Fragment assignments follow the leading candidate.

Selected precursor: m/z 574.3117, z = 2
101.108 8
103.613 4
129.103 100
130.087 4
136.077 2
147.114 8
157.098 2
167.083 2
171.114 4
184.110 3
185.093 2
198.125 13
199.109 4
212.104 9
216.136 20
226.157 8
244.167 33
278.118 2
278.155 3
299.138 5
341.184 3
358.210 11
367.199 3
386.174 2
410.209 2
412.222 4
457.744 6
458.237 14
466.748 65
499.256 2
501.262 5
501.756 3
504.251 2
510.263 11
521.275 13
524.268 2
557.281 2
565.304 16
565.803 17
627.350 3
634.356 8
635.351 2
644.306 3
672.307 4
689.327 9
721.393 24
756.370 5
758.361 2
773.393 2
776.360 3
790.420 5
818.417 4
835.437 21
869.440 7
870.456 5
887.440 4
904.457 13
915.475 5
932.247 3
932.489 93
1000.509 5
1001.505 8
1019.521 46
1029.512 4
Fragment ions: y1 = 147.114, y2 = 244.167, y3 = 358.210, y4 = 521.275, y5 = 634.356, y6 = 721.393, y7 = 835.437, y8 = 932.489, y8++ = 466.748, y9 = 1019.521, y9++ = 510.263, b2 = 216.136, b6 = 627.350, b7 = 790.420, b8 = 904.457, b9 = 1001.505, b9++ = 501.262, y1-H2O = 129.103, y1-NH3 = 130.087, y2-H2O = 226.157, y3-NH3 = 341.184, y4-NH3 = 504.251, y7-NH3 = 818.417, y8-H2O++ = 457.744, y8-NH3++ = 458.237, y9-NH3++ = 501.756, b2-H2O = 198.125, b2-NH3 = 199.109, b4-NH3 = 410.209, b7-NH3 = 773.393, b8-NH3 = 887.440, a1 = 101.108, precursor-H2O++ = 565.304, precursor-NH3++ = 565.803, int SP-CO = 157.098, int SP-H2O = 167.083, int PN-CO = 184.110, int SP = 185.093, int PN = 212.104, int YN = 278.118, int SPN = 299.138, int PNSL = 412.222, int PNSLYN = 689.327, Y immonium = 136.077
Assignment: KSPNSLYNPK (near certain)
PTMs: none
Calculated monoisotopic mass: 1146.6033 Da
Precursor mass error: +4.8 ppm
Share of listed intensity explained: 90%
Bond coverage: 9 of 9
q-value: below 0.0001
Source protein: Argininosuccinate synthase (argG, A0A4P6HL81)
Location: 357-366
Neutral mass: 1146.609 Da
Stretches of unproven order: none

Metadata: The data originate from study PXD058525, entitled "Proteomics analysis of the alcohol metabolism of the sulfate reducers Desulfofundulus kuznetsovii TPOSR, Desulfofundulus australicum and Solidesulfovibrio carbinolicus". Experimental condition: material: cells; genotype: wild type; treatment: electron donor: ethanol; dose: 20 mM; medium: sulfate basal medium with cobalt and vitamin B12; time: mid-exponential phase. The proteins had been digested by trypsin. Instrument = Orbitrap Exploris 480; fragmentation = HCD.